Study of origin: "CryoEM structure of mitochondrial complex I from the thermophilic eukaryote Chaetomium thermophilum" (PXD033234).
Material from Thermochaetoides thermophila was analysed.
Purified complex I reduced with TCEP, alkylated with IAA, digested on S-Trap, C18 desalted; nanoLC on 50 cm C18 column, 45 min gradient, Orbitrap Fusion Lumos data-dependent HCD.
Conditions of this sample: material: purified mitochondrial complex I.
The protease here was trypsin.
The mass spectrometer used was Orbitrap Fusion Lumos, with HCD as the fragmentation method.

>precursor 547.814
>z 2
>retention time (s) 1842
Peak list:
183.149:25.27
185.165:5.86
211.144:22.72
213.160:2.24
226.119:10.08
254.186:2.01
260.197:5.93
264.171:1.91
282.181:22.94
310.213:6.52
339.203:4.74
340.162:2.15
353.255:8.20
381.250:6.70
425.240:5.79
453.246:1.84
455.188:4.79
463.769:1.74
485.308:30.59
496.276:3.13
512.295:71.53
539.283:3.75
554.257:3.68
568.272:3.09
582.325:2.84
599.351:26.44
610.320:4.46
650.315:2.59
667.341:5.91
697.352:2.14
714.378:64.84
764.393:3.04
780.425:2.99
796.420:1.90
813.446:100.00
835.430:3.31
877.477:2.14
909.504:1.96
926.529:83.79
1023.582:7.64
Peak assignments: 260.197: y2, 485.308: y4, 599.351: y5, 714.378: y6, 813.446: y7, 926.529: y8, 463.769: y8++, 1023.582: y9, 512.295: y9++, 282.181: b3, 381.250: b4, 496.276: b5, 610.320: b6, 835.430: b8, 582.325: y5-NH3, 697.352: y6-NH3, 796.420: y7-NH3, 909.504: y8-NH3, 264.171: b3-H2O, 254.186: a3, 353.255: a4, 183.149: int(PL-CO), 185.165: int(LV-CO), 211.144: int(PL), 213.160: int(LV), 226.119: int(PQ), 310.213: int(PLV), 339.203: int(PQI), 340.162: int(NPQ), 425.240: int(PLVD), 453.246: int(NPQI), 455.188: int(DNPQ), 539.283: int(PLVDN)
Best match: APLVDNPQIK (99%)
Modified residues: none
Formula: C49H83N13O15
Calculated mass: 1093.6132 Da
Intensity explained: 96%
Bond coverage: 7 of 9
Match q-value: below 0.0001
From protein: Cation-transporting ATPase-like protein (CTHT_0032200, G0S4Z4)
Protein positions: 2-11
Organism: Chaetomium thermophilum
Order taken from the database: P7-Q8, I9-K10